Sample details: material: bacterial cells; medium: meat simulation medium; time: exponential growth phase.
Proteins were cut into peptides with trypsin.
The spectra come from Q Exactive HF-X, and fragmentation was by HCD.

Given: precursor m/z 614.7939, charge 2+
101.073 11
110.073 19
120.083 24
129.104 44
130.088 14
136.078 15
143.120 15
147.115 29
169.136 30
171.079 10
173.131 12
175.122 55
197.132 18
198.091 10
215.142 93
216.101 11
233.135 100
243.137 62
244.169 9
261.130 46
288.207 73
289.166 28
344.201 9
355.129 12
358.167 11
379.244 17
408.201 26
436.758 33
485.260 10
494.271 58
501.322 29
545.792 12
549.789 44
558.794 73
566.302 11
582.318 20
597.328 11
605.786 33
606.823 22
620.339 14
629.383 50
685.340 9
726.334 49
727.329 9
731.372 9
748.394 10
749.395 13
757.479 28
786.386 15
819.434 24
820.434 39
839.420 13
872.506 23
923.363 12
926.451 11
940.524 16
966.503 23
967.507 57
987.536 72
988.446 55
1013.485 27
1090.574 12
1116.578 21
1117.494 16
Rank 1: QSSSIC(cam)YDLR (99%)
Modifications: carbamidomethylation on C6
Calculated mass: 1227.5554 Da
Mass error: +14.5 ppm
Backbone bonds with an ion: 7 of 9
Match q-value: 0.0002
Source protein: Carbon-nitrogen family hydrolase (CNY62_01700, A0A1D2L762)
Location: 139-148
Protein's organism: Brochothrix thermosphacta
Ion assignments:
ion	m/z
y1 +R	175.122
y2 +L	288.207
y4 +YD	566.302
y5 +C(cam)	726.334
y6 +I	839.420
y7 +S	926.451
y8 +S	1013.485
b2 +QS	216.101
b2-H2O	198.091
b8-H2O	923.363
a1	101.073
precursor-H2O^2	605.786
immonium Y	136.078
Another precursor seems to contribute: M(ox)LFAQSADTVK, 2+, precursor 613.82. Ions: y1 147.115, b2 261.130, b3 408.201, y7 748.394, y8 819.434, y9 966.503